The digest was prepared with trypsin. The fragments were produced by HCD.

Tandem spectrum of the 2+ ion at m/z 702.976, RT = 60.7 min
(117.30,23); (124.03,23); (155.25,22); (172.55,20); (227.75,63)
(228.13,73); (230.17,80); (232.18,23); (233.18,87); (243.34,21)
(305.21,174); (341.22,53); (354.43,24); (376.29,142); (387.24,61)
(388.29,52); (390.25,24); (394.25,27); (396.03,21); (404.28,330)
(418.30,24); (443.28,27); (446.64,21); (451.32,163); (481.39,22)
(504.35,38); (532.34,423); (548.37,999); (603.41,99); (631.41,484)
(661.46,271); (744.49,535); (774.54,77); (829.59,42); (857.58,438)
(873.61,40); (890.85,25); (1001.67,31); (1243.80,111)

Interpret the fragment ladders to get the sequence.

The precursor has m/z 702.976 and charge 2+, which gives a neutral mass of 1403.937 Da.

Start at 19.018 (water plus a proton) and follow the y series from the C-terminus:
y1 451.32: +432.30 = K(+304.21)
y2 548.37: +97.05 = P
y3 661.46: +113.09 = L/I
y4 774.54: +113.08 = L/I
y5 873.61: +99.07 = V
y6 1001.67: +128.06 = Q
Delta mass, final y ion to intact peptide (MH+): 403.27 = V with the terminal +304.21

b fragments, read from the N-terminus, starting with one proton (1.007):
b1 404.28: +403.27 = V with the terminal +304.21
b2 532.34: +128.06 = Q
b3 631.41: +99.07 = V
b4 744.49: +113.08 = L/I
b5 857.58: +113.09 = L/I
Difference between MH+ less water and the last b ion: 529.35 = possibly K(+304.21) + P

The peptide assignment is [TMTpro]-VQVILPK[TMTpro], for which the calculated mass is 1403.936 Da. Telling L from I takes more than these masses.

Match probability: 0.99
Fragment assignments: 228.13 = internal QV, 305.21 = cleaved tag, 341.22 = internal QVI, 376.29 = a1, 404.28 = b1, 451.32 = y1, 504.35 = a2, 532.34 = b2, 548.37 = y2, 603.41 = a3, 631.41 = b3, 661.46 = y3, 744.49 = b4, 774.54 = y4, 829.59 = a5, 857.58 = b5, 873.61 = y5, 1001.67 = y6